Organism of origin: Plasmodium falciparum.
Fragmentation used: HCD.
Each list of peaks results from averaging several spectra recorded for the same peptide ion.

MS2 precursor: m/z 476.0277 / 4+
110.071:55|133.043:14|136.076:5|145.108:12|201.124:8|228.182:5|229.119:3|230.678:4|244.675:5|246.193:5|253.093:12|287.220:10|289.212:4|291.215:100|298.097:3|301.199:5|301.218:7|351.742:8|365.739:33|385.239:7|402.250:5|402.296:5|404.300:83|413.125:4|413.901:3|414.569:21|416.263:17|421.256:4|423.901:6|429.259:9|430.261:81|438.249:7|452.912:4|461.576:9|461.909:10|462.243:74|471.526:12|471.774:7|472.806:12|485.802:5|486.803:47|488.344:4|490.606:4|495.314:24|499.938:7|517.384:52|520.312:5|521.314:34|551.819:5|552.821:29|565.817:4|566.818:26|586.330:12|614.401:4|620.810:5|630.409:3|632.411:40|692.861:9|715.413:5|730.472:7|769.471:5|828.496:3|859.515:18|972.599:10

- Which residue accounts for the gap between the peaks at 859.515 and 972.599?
  Gap: 113.084 | Match: leucine or isoleucine (L/I) | Residue mass: 113.084

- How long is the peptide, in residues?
  Peptide length = 12 residues.

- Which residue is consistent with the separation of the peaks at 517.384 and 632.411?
  Gap 115.027: aspartate (D), residue mass 115.027.

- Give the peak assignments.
  y1 = 291.215 | y2 = 404.300 | y3 = 517.384 | y4 = 632.411 | y5 = 769.471 | y5²⁺ = 385.239 | b2 = 488.344 | b2²⁺ = 244.675 | b3²⁺ = 301.218 | b4 = 730.472 | b4²⁺ = 365.739 | b5 = 859.515 | b5²⁺ = 430.261 | b6 = 972.599 | b6²⁺ = 486.803 | b7²⁺ = 566.818 | b8³⁺ = 423.901 | b9²⁺ = 692.861 | b9³⁺ = 462.243 | b10³⁺ = 499.938 | y4-H2O = 614.401 | b5-H2O²⁺ = 421.256 | parent-H2O⁴⁺ = 471.526 | parent-NH3⁴⁺ = 471.774 | DL-CO internal = 201.124 | DL internal = 229.119 | HD internal = 253.093 | C[+57.0215]H internal = 298.097 | C[+57.0215]HD internal = 413.125 | imm H = 110.071 | imm C(cam) = 133.043 | tag ion = 145.108

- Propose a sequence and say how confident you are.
  [+144.1021]-AK[+144.1021]LEELC[+57.0215]HDLLK[+144.1021]
ID confidence: 0.99
Other possibilities: none close